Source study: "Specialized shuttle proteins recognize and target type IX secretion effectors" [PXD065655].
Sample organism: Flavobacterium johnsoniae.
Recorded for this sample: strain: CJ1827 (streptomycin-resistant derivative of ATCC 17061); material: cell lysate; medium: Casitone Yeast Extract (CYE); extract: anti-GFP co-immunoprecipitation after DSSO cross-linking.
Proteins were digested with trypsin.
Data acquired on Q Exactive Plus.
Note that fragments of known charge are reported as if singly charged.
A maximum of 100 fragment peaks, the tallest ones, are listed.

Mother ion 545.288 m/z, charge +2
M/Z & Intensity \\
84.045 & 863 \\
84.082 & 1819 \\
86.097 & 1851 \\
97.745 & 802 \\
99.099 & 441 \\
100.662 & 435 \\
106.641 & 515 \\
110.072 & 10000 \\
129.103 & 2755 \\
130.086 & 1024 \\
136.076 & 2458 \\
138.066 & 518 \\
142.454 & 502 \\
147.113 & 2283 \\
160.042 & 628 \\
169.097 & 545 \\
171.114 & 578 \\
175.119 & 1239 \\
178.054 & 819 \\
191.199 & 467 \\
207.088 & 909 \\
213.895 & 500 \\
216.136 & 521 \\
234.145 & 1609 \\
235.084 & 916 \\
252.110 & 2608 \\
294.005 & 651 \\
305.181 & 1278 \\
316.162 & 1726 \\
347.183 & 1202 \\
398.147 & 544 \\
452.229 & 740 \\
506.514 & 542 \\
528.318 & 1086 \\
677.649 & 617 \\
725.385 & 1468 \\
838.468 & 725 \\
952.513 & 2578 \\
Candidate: HNLSYGLASK
P(correct): 0.60
Could also be: HNLSYGIASK 0.35
These differ only by I and L, which have the same mass.
Measured neutral mass: 1088.561 Da
Peaks accounted for (best match): 84.082 Imm-K-NH3; 86.097 Imm-L/I; 110.072 Imm-H; 129.103 y1-H2O; 130.086 y1-NH3; 136.076 Imm-Y; 147.113 y1; 171.114 int. GL; 216.136 y2-H2O; 234.145 y2; 235.084 b2-NH3; 252.110 b2; 305.181 y3; 347.183 b3-H2O; 452.229 b4; 725.385 y7; 838.468 y8; 952.513 y9